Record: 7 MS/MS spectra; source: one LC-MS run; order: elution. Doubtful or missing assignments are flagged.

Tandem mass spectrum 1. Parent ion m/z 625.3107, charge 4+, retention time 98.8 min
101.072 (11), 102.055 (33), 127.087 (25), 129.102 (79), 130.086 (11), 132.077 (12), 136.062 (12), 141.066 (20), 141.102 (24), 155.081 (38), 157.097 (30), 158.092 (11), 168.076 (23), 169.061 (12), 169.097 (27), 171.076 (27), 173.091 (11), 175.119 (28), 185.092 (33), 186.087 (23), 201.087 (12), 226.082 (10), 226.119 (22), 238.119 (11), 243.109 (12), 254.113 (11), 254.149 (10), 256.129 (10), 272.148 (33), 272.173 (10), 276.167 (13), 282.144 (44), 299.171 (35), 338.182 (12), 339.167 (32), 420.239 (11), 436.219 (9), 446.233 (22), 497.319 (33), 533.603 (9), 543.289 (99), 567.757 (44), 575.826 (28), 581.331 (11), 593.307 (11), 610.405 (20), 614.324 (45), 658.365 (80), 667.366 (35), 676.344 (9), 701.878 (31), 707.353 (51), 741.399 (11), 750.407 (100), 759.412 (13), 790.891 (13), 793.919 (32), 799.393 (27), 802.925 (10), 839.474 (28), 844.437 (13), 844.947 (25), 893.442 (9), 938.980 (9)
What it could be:
1. QGLGPASTTSPSPGPRS(ph)PKAPPSSR selected as M+1	secure
PTMs: phosphorylation on S17; Matched intensity: 65%; Taxon: Homo sapiens; Measured neutral mass: 2497.214 Da (M+1 peak)
Assignments:
101.072 11 a1
102.055 33 ?
127.087 25 internal GP-CO
129.102 79 ?
130.086 11 ?
132.077 12 ?
136.062 12 ?
141.066 20 ?
141.102 24 internal PA-CO
155.081 38 internal GP
157.097 30 internal SP-CO
158.092 11 a2
168.076 23 b2-H2O
169.061 12 b2-NH3
169.097 27 internal PA
171.076 27 ?
173.091 11 ?
175.119 28 y1
185.092 33 internal SP
186.087 23 b2
201.087 12 ?
226.082 10 ?
226.119 22 internal GPA
238.119 11 internal PAS-H2O
243.109 12 ?
254.113 11 ?
254.149 10 ?
256.129 10 internal PAS
272.148 33 y5 2+
272.173 10 ?
276.167 13 ?
282.144 44 b3-NH3
299.171 35 b3
338.182 12 b4-H2O
339.167 32 b4-NH3
420.239 11 y8 2+
436.219 9 b5-NH3
446.233 22 y4
497.319 33 ?
533.603 9 ?
543.289 99 y5
567.757 44 ?
575.826 28 ?
581.331 11 y11-H3PO4 2+
593.307 11 b7-H2O
610.405 20 ?
614.324 45 y6
658.365 80 y13-H3PO4 2+
667.366 35 ?
676.344 9 ?
701.878 31 y14-H3PO4 2+
707.353 51 y13 2+
741.399 11 ?
750.407 100 y15-H3PO4 2+
759.412 13 ?
790.891 13 ?
793.919 32 y16-H3PO4 2+
799.393 27 y15 2+
802.925 10 ?
839.474 28 y8
844.437 13 ?
844.947 25 ?
893.442 9 y17 2+
938.980 9 ?

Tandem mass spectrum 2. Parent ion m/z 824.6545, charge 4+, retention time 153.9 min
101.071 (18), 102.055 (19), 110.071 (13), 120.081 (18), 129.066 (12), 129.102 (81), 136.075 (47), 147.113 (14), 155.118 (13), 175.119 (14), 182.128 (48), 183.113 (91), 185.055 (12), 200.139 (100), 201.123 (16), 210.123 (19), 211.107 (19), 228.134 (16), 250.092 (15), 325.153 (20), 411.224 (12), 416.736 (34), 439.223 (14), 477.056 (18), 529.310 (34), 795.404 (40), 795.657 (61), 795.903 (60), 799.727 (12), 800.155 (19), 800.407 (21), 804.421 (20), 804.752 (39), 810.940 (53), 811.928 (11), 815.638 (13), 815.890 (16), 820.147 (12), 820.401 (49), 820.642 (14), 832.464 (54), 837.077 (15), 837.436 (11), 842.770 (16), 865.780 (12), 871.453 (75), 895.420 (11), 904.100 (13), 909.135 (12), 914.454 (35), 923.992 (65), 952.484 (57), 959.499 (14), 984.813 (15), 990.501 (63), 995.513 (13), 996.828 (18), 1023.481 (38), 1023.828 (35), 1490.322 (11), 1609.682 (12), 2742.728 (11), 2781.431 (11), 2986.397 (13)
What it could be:
1. QVDLESNPQNRS(ph)PESRPSVVYPSTKFPR selected as M+1	favoured
2. QVDLES(ph)NPQNRSPESRPSVVYPSTKFPR selected as M+1	outside chance
The doubt is over which residue is modified.
Taxon: Homo sapiens; Measured neutral mass: 3294.589 Da (M+1 peak)
Assignments (best match):
101.071 18 a1
102.055 19 imm(E)
110.071 13 ?
120.081 18 imm(F)
129.066 12 ?
129.102 81 ?
136.075 47 imm(Y)
147.113 14 ?
155.118 13 ?
175.119 14 y1
182.128 48 ?
183.113 91 y4 3+
185.055 12 ?
200.139 100 a2
201.123 16 ?
210.123 19 y3 2+
211.107 19 b2-NH3
228.134 16 b2
250.092 15 ?
325.153 20 b3-H2O
411.224 12 ?
416.736 34 y7 2+
439.223 14 b4-NH3
477.056 18 ?
529.310 34 ?
795.404 40 ?
795.657 61 ?
795.903 60 ?
799.727 12 ?
800.155 19 ?
800.407 21 ?
804.421 20 ?
804.752 39 ?
810.940 53 y14 2+
811.928 11 ?
815.638 13 ?
815.890 16 ?
820.147 12 parent-NH3 4+
820.401 49 parent-NH3 4+ isotope
820.642 14 ?
832.464 54 y7
837.077 15 y21 3+
837.436 11 ?
842.770 16 ?
865.780 12 ?
871.453 75 ?
895.420 11 ?
904.100 13 y23 3+
909.135 12 ?
914.454 35 ?
923.992 65 y16 2+
952.484 57 ?
959.499 14 ?
984.813 15 y25 3+
990.501 63 ?
995.513 13 y8
996.828 18 ?
1023.481 38 ?
1023.828 35 ?
1490.322 11 ?
1609.682 12 ?
2742.728 11 ?
2781.431 11 ?
2986.397 13 ?

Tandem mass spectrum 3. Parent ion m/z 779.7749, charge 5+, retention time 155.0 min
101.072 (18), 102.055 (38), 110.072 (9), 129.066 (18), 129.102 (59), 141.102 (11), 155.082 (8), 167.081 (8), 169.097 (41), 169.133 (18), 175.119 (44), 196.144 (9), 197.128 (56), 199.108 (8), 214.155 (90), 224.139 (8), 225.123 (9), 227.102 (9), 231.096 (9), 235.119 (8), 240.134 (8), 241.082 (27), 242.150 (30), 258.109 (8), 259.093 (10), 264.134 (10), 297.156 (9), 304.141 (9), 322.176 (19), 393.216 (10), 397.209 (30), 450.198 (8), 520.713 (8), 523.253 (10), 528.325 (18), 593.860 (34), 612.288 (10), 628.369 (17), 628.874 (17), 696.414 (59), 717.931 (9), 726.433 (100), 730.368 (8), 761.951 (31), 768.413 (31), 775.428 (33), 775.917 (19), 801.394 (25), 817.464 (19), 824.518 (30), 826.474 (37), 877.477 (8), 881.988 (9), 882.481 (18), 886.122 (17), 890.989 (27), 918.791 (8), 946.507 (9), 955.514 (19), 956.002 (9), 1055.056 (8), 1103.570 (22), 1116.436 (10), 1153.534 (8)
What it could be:
1. QLPALDGSLM(ox)GPES(ph)PPAQEEEAPVS(ph)PHKKPAPQKR selected as M+2	favoured
2. QLPALDGS(ph)LM(ox)GPESPPAQEEEAPVS(ph)PHKKPAPQKR selected as M+2	outside chance
The doubt is over which residue is modified.
Taxon: Homo sapiens; Measured neutral mass: 3893.838 Da (M+2 peak)
Assignments (best match):
101.072 18 a1
102.055 38 imm(E)
110.072 9 imm(H)
129.066 18 ?
129.102 59 ?
141.102 11 internal PA-CO
155.082 8 internal GP
167.081 8 ?
169.097 41 internal PA
169.133 18 internal PV-CO
175.119 44 y1
196.144 9 ?
197.128 56 internal PV
199.108 8 internal PE-CO
214.155 90 a2
224.139 8 b2-H2O
225.123 9 b2-NH3
227.102 9 internal PE
231.096 9 internal EE-CO
235.119 8 internal PH
240.134 8 ?
241.082 27 internal EE-H2O
242.150 30 b2
258.109 8 internal QE
259.093 10 internal EE
264.134 10 ?
297.156 9 internal PAQ
304.141 9 ?
322.176 19 b3-NH3
393.216 10 b4-NH3
397.209 30 internal PALD
450.198 8 ?
520.713 8 ?
523.253 10 internal PPAQE
528.325 18 y4
593.860 34 y10 2+
612.288 10 ?
628.369 17 y11-H3PO4 2+
628.874 17 y11-H3PO4 2+ isotope
696.414 59 y6
717.931 9 ?
726.433 100 y13-H3PO4 2+
730.368 8 ?
761.951 31 y14-H3PO4 2+
768.413 31 ?
775.428 33 y13 2+
775.917 19 ?
801.394 25 ?
817.464 19 ?
824.518 30 y7
826.474 37 y15-H3PO4 2+
877.477 8 b9-H2O
881.988 9 ?
882.481 18 ?
886.122 17 ?
890.989 27 y16-H3PO4 2+
918.791 8 ?
946.507 9 ?
955.514 19 y17-H3PO4 2+
956.002 9 ?
1055.056 8 y19-H3PO4 2+
1103.570 22 ?
1116.436 10 ?
1153.534 8 ?

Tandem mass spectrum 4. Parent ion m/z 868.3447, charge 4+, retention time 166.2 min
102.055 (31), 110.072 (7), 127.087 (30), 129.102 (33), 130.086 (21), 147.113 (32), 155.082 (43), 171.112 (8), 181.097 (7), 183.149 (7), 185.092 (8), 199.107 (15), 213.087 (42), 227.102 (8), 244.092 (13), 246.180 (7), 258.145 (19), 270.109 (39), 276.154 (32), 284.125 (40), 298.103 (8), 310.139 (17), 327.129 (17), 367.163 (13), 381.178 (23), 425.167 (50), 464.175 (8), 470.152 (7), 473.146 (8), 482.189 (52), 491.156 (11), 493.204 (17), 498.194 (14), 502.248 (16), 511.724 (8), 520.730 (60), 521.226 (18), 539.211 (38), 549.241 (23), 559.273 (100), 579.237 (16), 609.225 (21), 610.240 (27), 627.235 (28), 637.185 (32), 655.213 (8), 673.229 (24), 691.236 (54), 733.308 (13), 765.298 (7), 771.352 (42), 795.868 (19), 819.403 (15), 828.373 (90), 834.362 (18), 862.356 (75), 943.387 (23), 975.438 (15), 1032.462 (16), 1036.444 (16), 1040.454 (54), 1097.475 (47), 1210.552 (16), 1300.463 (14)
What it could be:
1. GGGGDM(ox)AEPS(ph)EAGDAPPDDGPPGELGPDGPDGPEEK selected as M+1	probable
PTMs: oxidation on M6 and phosphorylation on S10; Matched intensity: 78%; Taxon: Homo sapiens; Measured neutral mass: 3469.350 Da (M+1 peak)
Assignments:
102.055 31 imm(E)
110.072 7 ?
127.087 30 internal GP-CO
129.102 33 y1-H2O
130.086 21 y1-NH3
147.113 32 y1
155.082 43 internal GP
171.112 8 internal LG
181.097 7 ?
183.149 7 ?
185.092 8 internal PD-CO
199.107 15 internal EP-CO
213.087 42 internal PD
227.102 8 internal EP
244.092 13 internal AGD
246.180 7 ?
258.145 19 y2-H2O
270.109 39 internal DGP
276.154 32 y2
284.125 40 internal DAP
298.103 8 ?
310.139 17 internal PPD
327.129 17 internal GPDG
367.163 13 internal DGPP
381.178 23 internal DAPP
425.167 50 internal PPDD
464.175 8 ?
470.152 7 ?
473.146 8 b6-H2O
482.189 52 internal PPDDG
491.156 11 b6
493.204 17 ?
498.194 14 b7-CH4SO
502.248 16 y4
511.724 8 y10-H2O 2+
520.730 60 y10 2+
521.226 18 ?
539.211 38 internal PDGPDG
549.241 23 y11 2+
559.273 100 y5
579.237 16 internal PPDDGP
609.225 21 ?
610.240 27 ?
627.235 28 b8-CH4SO
637.185 32 internal PS(ph)EAGD
655.213 8 ?
673.229 24 b8-H2O
691.236 54 b8
733.308 13 ?
765.298 7 ?
771.352 42 y7
795.868 19 y16 2+
819.403 15 ?
828.373 90 y8
834.362 18 ?
862.356 75 ?
943.387 23 ?
975.438 15 ?
1032.462 16 ?
1036.444 16 ?
1040.454 54 y10
1097.475 47 y11
1210.552 16 y12
1300.463 14 ?

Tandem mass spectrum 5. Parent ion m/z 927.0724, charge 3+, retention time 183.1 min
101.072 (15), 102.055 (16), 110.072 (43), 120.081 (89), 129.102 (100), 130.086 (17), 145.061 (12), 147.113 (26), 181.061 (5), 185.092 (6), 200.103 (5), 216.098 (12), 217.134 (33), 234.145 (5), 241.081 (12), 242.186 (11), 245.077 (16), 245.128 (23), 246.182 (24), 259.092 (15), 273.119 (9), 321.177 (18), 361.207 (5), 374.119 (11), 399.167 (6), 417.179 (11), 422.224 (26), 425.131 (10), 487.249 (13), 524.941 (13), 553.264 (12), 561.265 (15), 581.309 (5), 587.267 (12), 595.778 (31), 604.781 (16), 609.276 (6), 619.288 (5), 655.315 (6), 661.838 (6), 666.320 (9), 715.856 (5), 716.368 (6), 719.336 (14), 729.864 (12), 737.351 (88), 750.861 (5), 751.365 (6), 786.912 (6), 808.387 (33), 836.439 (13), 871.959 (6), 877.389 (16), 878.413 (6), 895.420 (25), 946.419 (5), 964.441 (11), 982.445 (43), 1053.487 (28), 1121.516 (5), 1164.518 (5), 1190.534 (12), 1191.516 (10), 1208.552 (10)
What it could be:
1. FPPPQELS(ph)QDSFGSQASSAPSMTSSK selected as M+1	probable
2. FPPPQELSQDS(ph)FGSQASSAPSMTSSK selected as M+1	outside chance
The doubt is over which residue is modified.
PTMs: phosphorylation on S8; Matched intensity: 63%; Taxon: Homo sapiens; Measured neutral mass: 2778.195 Da (M+1 peak)
Assignments (best match):
101.072 15 imm(Q)
102.055 16 imm(E)
110.072 43 ?
120.081 89 imm(F)
129.102 100 y1-H2O
130.086 17 y1-NH3
145.061 12 internal GS
147.113 26 y1
181.061 5 ?
185.092 6 internal PS
200.103 5 internal QA
216.098 12 internal SQ
217.134 33 a2
234.145 5 y2
241.081 12 ?
242.186 11 ?
245.077 16 ?
245.128 23 b2
246.182 24 ?
259.092 15 ?
273.119 9 internal GSQ
321.177 18 y3
361.207 5 ?
374.119 11 ?
399.167 6 ?
417.179 11 internal PSMT
422.224 26 y4
425.131 10 ?
487.249 13 ?
524.941 13 ?
553.264 12 y5
561.265 15 ?
581.309 5 ?
587.267 12 ?
595.778 31 ?
604.781 16 ?
609.276 6 ?
619.288 5 ?
655.315 6 ?
661.838 6 ?
666.320 9 ?
715.856 5 ?
716.368 6 ?
719.336 14 y7-H2O
729.864 12 ?
737.351 88 y7
750.861 5 ?
751.365 6 ?
786.912 6 ?
808.387 33 y8
836.439 13 ?
871.959 6 ?
877.389 16 ?
878.413 6 ?
895.420 25 y9
946.419 5 ?
964.441 11 y10-H2O
982.445 43 y10
1053.487 28 y11
1121.516 5 ?
1164.518 5 y12-NH3
1190.534 12 ?
1191.516 10 ?
1208.552 10 b11-H3PO4

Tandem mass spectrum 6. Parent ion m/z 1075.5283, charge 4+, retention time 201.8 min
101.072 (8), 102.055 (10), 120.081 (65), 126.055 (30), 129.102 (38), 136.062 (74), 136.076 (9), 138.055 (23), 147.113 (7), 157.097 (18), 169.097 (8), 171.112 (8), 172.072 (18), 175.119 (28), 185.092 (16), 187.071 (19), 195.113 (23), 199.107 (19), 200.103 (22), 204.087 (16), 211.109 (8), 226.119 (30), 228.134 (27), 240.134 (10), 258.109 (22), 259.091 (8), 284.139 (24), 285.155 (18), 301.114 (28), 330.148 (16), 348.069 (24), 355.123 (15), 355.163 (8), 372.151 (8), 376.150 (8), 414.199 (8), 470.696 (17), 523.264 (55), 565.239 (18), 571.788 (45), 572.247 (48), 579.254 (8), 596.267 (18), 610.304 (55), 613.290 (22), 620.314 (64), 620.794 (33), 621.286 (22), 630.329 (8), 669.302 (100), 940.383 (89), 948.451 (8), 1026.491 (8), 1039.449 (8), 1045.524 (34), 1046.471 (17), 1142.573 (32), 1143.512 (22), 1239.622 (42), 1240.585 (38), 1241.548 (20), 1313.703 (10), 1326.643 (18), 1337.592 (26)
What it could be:
1. INGEAQPWLSTSTEGLKIPMTPTSSFVSPPPPTAS(ph)PHSNR selected as M+2	favoured
2. INGEAQPWLSTSTEGLKIPMTPTSSFVSPPPPT(ph)ASPHSNR selected as M+2	outside chance
The doubt is over which residue is modified.
Taxon: Homo sapiens; Measured neutral mass: 4298.084 Da (M+2 peak)
Assignments (best match):
101.072 8 imm(Q)
102.055 10 imm(E)
120.081 65 imm(F)
126.055 30 ?
129.102 38 ?
136.062 74 ?
136.076 9 ?
138.055 23 ?
147.113 7 ?
157.097 18 internal SP-CO
169.097 8 ?
171.112 8 internal GL
172.072 18 internal NG
175.119 28 y1
185.092 16 internal SP
187.071 19 internal GE
195.113 23 internal PP
199.107 19 internal TP
200.103 22 internal AQ
204.087 16 ?
211.109 8 b2-NH3
226.119 30 internal QP
228.134 27 b2
240.134 10 ?
258.109 22 internal GEA
259.091 8 ?
284.139 24 internal PW
285.155 18 b3
301.114 28 internal NGE
330.148 16 internal PMT
348.069 24 ?
355.123 15 ?
355.163 8 ?
372.151 8 internal NGEA
376.150 8 ?
414.199 8 b4
470.696 17 ?
523.264 55 y10-H3PO4 2+
565.239 18 ?
571.788 45 y11-H3PO4 2+
572.247 48 y10 2+
579.254 8 ?
596.267 18 b6-NH3
610.304 55 y5
613.290 22 b6
620.314 64 y12-H3PO4 2+
620.794 33 ?
621.286 22 ?
630.329 8 ?
669.302 100 y12 2+
940.383 89 ?
948.451 8 y9-H3PO4
1026.491 8 ?
1039.449 8 ?
1045.524 34 y10-H3PO4
1046.471 17 ?
1142.573 32 y11-H3PO4
1143.512 22 y10
1239.622 42 y12-H3PO4
1240.585 38 ?
1241.548 20 ?
1313.703 10 ?
1326.643 18 y13-H3PO4
1337.592 26 y12

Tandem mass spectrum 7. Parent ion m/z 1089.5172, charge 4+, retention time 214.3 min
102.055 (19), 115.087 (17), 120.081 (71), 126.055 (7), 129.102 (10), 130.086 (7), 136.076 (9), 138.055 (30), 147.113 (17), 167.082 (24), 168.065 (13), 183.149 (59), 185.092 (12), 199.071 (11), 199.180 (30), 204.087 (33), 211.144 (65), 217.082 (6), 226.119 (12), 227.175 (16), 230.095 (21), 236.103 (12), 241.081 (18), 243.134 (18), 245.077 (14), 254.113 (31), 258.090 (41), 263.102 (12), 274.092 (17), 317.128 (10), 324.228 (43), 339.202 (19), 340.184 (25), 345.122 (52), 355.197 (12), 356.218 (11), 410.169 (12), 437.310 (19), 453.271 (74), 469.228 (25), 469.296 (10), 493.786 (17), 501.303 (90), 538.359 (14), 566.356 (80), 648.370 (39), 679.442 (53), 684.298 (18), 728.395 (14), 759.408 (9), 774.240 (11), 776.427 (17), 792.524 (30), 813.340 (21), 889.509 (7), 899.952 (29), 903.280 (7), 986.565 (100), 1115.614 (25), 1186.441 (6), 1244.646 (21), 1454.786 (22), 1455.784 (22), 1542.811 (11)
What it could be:
1. IIPLLELPS(ph)VSEDDSEEEFFDAPC(cam)SPLEEPLQFPTGVK selected as M+1	uncertain
2. IIPLLELPSVS(ph)EDDSEEEFFDAPC(cam)SPLEEPLQFPTGVK selected as M+1	outside chance
3. IIPLLELPSVSEDDS(ph)EEEFFDAPC(cam)SPLEEPLQFPTGVK selected as M+1	outside chance
The doubt is over which residue is modified.
Taxon: Homo sapiens; Measured neutral mass: 4354.040 Da (M+1 peak)
Assignments (best match):
102.055 19 imm(E)
115.087 17 ?
120.081 71 imm(F)
126.055 7 ?
129.102 10 y1-H2O
130.086 7 y1-NH3
136.076 9 ?
138.055 30 ?
147.113 17 y1
167.082 24 internal SP-H2O
168.065 13 ?
183.149 59 internal IP-CO
185.092 12 internal SP
199.071 11 internal SE-H2O
199.180 30 a2
204.087 33 ?
211.144 65 internal IP
217.082 6 internal SE
226.119 12 ?
227.175 16 b2
230.095 21 internal PC(cam)-CO
236.103 12 ?
241.081 18 ?
243.134 18 internal LE
245.077 14 internal ED
254.113 31 ?
258.090 41 internal PC(cam)
263.102 12 internal FD
274.092 17 ?
317.128 10 ?
324.228 43 b3
339.202 19 internal PLQ
340.184 25 internal ELP
345.122 52 internal PC(cam)S
355.197 12 internal PTGV
356.218 11 internal LLE
410.169 12 internal FFD
437.310 19 b4
453.271 74 internal PLLE
469.228 25 internal PLEE
469.296 10 ?
493.786 17 y9 2+
501.303 90 y5
538.359 14 ?
566.356 80 internal PLLEL
648.370 39 y6
679.442 53 b6
684.298 18 internal PC(cam)SPLE
728.395 14 ?
759.408 9 y7-NH3
774.240 11 ?
776.427 17 y7
792.524 30 b7
813.340 21 ?
889.509 7 y8
899.952 29 y16 2+
903.280 7 ?
986.565 100 y9
1115.614 25 y10
1186.441 6 ?
1244.646 21 y11
1454.786 22 y13
1455.784 22 y13 isotope
1542.811 11 ?

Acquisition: Sample from Homo sapiens. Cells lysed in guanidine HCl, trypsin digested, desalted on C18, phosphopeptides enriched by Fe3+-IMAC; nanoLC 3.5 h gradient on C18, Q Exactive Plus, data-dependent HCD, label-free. Sample details: health: multiple myeloma; strain: MM.1S; extract: phosphopeptide enrichment (Fe3+-IMAC). Digestion protease: trypsin. Spectra were acquired by HCD fragmentation; the instrument was Q Exactive Plus.